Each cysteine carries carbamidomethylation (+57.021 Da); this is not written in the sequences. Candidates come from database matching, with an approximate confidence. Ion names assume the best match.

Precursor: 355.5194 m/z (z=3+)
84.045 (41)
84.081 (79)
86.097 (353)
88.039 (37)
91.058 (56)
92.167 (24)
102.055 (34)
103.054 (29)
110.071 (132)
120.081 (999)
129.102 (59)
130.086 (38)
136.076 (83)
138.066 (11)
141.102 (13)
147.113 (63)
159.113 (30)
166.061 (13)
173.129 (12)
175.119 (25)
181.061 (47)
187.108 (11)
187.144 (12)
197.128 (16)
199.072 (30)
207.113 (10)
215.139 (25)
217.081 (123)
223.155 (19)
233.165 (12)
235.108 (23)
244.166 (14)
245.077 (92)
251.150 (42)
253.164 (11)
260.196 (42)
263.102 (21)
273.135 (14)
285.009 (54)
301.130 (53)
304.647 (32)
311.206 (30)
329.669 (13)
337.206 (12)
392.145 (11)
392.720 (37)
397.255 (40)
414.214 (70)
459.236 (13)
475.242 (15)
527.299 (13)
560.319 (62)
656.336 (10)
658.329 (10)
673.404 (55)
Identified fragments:
m/z 147.113: y(1)+
m/z 260.196: y(2)+
m/z 397.255: y(3)+
m/z 560.319: y(4)+
m/z 673.404: y(5)+
m/z 337.206: y(5)++
m/z 459.236: y(7)++
m/z 263.102: b(2)+
m/z 392.145: b(3)+
m/z 129.102: y(1)-H2O+
m/z 130.086: y(1)-NH3+
m/z 392.720: y(6)-H2O++
m/z 235.108: a(2)+
m/z 217.081: int DE-CO
m/z 223.155: int HL-CO
m/z 245.077: int DE
m/z 251.150: int HL
m/z 273.135: int YH-CO
m/z 301.130: int YH
m/z 414.214: int LYH
m/z 527.299: int LYHL
m/z 84.045: imm. E-H2O
m/z 84.081: imm. K-NH3
m/z 86.097: imm. L/I
m/z 88.039: imm. D
m/z 102.055: imm. E
m/z 110.071: imm. H
m/z 120.081: imm. F
m/z 136.076: imm. Y
Peptide call: FDELYHLK
Reliability: 0.99
PTMs: none
Calculated monoisotopic mass: 1063.5338 Da
Intensity explained: 82%
Bonds covered: 7 of 7
Measured neutral mass: 1063.536 Da
Order not shown by the fragments: none

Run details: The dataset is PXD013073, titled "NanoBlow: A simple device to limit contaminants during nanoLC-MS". The sample was sourced from Mus musculus. Cleavage enzyme: trypsin. These are HCD spectra acquired on Q Exactive.